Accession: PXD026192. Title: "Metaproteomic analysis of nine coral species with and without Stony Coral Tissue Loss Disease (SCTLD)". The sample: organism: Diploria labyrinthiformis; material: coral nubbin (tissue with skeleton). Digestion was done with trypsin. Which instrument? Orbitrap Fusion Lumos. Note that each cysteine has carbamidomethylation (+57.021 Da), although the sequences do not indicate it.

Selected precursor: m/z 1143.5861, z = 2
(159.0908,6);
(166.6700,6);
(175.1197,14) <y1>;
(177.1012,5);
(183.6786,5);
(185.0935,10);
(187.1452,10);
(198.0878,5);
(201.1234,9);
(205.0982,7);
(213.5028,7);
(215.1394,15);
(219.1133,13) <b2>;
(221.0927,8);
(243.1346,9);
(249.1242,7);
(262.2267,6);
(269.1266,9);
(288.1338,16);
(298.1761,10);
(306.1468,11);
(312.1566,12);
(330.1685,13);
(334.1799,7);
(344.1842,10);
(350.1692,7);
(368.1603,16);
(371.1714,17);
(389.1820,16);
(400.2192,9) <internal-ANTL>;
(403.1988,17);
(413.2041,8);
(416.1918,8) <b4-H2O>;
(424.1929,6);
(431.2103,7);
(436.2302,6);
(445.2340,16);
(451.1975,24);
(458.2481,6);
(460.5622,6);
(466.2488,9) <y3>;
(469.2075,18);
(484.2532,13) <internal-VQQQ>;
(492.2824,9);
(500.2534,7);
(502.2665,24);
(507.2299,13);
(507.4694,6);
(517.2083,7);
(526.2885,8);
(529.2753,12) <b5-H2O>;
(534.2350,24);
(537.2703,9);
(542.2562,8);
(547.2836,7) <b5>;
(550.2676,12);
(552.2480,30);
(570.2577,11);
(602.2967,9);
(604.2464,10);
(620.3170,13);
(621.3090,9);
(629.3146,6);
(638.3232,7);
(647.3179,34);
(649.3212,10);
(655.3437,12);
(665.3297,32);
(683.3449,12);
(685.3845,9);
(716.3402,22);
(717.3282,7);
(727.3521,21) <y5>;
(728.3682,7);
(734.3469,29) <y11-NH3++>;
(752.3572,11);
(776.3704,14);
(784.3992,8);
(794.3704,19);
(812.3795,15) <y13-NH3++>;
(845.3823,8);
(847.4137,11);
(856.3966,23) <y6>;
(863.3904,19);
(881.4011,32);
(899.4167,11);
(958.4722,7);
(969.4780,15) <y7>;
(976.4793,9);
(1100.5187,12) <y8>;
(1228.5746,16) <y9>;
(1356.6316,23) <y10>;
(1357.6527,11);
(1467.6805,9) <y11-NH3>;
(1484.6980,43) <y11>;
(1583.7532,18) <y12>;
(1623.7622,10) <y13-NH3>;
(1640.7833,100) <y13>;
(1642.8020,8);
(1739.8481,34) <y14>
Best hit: FANTLVGVQQQMLEFNQYR - fairly confident
Molecular formula: C102H156N28O30S
Calculated monoisotopic mass: 2285.1263 Da
Mass error: +13.7 ppm
Bonds covered: 13 of 18
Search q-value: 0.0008